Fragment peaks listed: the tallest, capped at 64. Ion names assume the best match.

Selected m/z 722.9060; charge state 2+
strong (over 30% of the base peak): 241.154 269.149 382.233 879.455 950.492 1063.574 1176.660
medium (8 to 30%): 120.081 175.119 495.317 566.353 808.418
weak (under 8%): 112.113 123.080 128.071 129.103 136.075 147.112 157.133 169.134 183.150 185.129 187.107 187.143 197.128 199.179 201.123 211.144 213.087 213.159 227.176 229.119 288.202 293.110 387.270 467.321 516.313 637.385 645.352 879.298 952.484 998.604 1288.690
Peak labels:
112.11	a(1)
136.08	Y immonium
157.13	internal-LA-CO
175.12	y(1)
185.13	internal-LA
199.18	internal-LL-CO
201.12	internal-EV-CO
213.16	internal-VI
227.18	internal-LL
229.12	internal-EV
241.15	a(2)
269.15	b(2)
288.20	y(2)
293.11	internal-YE
382.23	b(3)
387.27	y(3)
467.32	a(4)
495.32	b(4)
516.31	y(4)
566.35	b(5)
637.39	b(6)
645.35	y(5)
808.42	y(6)
879.46	y(7)
950.49	y(8)
1063.57	y(9)
1176.66	y(10)
Call: (+26)-LELLAAYEEVIR
Confidence in the match: 85%
Modified residues: an acetaldehyde adduct on the N-terminus
Calculated monoisotopic mass: 1443.7973 Da
Matched intensity: 92%
Bonds covered: 10 of 11
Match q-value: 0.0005
Organism: Mus musculus
Neutral mass: 1443.797 Da
Stretches of unproven order: L1-E2

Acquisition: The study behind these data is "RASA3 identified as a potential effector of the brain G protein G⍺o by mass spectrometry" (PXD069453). Organism of origin: Mus musculus. Sample details: material: whole brain lysate immunoprecipitate; treatment: anti-Gαo IP, GDP; dose: 100 µM nucleotide; extract: gel plug in-gel tryptic digest. The proteins were cleaved with trypsin. Measurements were performed with Q Exactive Plus as the instrument.